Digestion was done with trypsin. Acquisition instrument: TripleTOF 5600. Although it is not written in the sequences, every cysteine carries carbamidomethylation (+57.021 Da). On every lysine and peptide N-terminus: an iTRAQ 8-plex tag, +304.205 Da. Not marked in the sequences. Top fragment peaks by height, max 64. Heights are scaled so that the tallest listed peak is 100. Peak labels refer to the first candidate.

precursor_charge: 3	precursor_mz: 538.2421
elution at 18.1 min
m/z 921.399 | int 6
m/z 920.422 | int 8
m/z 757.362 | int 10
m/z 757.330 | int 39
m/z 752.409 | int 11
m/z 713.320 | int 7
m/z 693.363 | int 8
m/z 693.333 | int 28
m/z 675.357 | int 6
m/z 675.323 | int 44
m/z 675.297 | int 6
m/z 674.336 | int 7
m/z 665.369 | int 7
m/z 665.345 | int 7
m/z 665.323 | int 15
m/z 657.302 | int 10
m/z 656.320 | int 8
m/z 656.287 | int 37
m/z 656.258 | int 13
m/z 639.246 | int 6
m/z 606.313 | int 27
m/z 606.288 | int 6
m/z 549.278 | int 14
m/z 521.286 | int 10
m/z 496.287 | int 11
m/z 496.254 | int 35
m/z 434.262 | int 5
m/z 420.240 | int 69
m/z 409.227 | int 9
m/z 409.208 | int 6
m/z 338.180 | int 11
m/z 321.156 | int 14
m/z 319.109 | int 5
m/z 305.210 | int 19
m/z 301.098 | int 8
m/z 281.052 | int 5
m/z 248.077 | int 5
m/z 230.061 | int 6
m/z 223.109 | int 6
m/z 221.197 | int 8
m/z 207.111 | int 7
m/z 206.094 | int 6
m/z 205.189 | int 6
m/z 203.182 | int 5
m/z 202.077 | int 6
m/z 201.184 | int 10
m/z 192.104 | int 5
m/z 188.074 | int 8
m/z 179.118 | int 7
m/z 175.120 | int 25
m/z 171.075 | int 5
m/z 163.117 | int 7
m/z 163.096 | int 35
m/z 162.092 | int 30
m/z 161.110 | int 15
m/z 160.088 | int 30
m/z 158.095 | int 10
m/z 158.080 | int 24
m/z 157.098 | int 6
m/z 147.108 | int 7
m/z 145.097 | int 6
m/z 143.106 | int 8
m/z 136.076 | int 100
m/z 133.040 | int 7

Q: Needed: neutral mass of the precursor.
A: 1611.704 Da, i.e. (m/z − 1.00728) × 3.

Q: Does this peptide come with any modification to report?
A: Nope.

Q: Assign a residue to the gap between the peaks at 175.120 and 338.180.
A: With a residue mass of 163.063, tyrosine (Y) matches the gap of 163.060.

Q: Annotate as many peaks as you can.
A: 136.076 Imm-Y, 158.095 y1-NH3, 175.120 y1, 301.098 int CSA-H2O, 319.109 int CSA, 321.156 y2-NH3, 338.180 y2, 409.227 y3, 420.240 b1, 496.254 y4, 521.286 a2, 549.278 b2, 606.313 b3, 639.246 y5-NH3, 656.287 y5, 665.345 a4, 675.323 b4-H2O, 693.333 b4, 757.330 y6

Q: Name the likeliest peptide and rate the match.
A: DEGSYTCSAYR 0.99

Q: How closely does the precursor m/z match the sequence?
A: Using the theoretical m/z of 538.2453, one obtains an error of -6.0 ppm.